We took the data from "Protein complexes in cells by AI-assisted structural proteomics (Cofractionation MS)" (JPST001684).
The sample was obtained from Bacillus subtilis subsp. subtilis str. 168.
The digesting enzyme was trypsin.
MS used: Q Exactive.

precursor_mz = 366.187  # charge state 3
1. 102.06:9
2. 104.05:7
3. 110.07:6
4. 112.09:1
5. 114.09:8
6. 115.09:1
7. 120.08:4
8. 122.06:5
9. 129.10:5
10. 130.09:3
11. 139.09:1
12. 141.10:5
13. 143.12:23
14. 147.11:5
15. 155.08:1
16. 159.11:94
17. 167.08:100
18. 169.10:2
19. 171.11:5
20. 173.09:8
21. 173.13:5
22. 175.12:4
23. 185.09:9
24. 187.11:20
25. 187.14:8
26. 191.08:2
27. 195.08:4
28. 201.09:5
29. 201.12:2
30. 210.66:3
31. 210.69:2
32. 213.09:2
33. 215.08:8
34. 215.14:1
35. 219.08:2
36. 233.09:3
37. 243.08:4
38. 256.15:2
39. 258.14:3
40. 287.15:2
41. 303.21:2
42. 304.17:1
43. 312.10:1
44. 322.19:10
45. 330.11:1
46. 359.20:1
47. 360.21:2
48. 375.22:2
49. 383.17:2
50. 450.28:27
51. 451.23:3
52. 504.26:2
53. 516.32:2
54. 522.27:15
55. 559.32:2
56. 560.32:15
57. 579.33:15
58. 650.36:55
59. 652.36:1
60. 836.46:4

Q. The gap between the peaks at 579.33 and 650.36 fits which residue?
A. The difference is 71.03, which corresponds to alanine (A), residue mass 71.04.

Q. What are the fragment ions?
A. 102.06 (a(1)); 104.05 (imm M); 112.09 (imm R-NH3); 120.08 (imm F); 129.10 (y(1)-H2O); 130.09 (y(1)-NH3); 147.11 (y(1)); 233.09 (a(2)); 243.08 (b(2)-H2O); 258.14 (int(SVA)); 303.21 (y(2)); 330.11 (b(3)-H2O); 375.22 (y(6)++); 450.28 (y(3)); 579.33 (y(4)); 650.36 (y(5)); 836.46 (y(7))

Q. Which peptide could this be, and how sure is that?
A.
1. EMSVAEFRK, almost certain, 99%

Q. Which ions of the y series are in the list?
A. y1, y2, y3, y4, y5, y6 and y7.

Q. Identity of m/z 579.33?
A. The peak at m/z 579.33 is the ion y(4), which here means the last 4 residues (EFRK), charge 1+.